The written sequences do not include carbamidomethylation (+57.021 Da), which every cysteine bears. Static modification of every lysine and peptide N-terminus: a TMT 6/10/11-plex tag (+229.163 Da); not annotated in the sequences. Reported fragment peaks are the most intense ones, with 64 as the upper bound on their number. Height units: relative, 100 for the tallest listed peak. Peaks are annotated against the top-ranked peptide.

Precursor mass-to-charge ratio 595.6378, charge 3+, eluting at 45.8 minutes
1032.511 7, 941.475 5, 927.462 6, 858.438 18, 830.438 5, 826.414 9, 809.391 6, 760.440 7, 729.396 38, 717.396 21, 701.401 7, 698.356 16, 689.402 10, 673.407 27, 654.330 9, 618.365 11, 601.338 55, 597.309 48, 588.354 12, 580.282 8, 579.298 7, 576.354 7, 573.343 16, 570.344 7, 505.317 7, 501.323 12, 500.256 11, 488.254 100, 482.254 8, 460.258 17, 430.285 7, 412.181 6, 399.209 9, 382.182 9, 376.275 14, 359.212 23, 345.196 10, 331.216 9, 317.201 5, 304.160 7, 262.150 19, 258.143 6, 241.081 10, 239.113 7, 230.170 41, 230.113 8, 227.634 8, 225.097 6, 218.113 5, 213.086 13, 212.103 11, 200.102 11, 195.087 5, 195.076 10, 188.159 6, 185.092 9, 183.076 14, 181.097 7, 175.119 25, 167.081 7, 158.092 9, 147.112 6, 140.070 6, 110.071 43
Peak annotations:
488.254,b2+
601.338,b3+
597.309,y5+
110.071,H immonium
230.170,cleaved tag
729.396,b4+
175.119,y1+
359.212,b1+
262.150,y2+
858.438,b5+
460.258,a2+
573.343,a3+
698.356,y6+
212.103,int(TQ-H2O)
500.256,y4+
331.216,a1+
158.092,y1-NH3+
382.182,y3-NH3+
826.414,y7+
399.209,y3+
580.282,y5-NH3+
230.113,int(TQ)
239.113,int(TH)
701.401,a4+
579.298,y5-H2O+
225.097,int(HS)
927.462,y8+
809.391,y7-NH3+
830.438,a5+
941.475,b6-H2O+
Potential peptides:
#1 EEIQETQTPTHSR (99%)
Formula: C71[13C]4H122N21[15N]O28
Theoretical neutral mass: 1783.8903 Da
Error: +0.7 ppm
Bonds covered: 12 of 12
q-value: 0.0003
Order not fixed by the main ion series: none

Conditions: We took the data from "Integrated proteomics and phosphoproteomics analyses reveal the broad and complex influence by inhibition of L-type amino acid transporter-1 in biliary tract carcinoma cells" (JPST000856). The sample derives from Homo sapiens. The peptides come from proteins digested with trypsin. The instrument in this experiment was Q Exactive.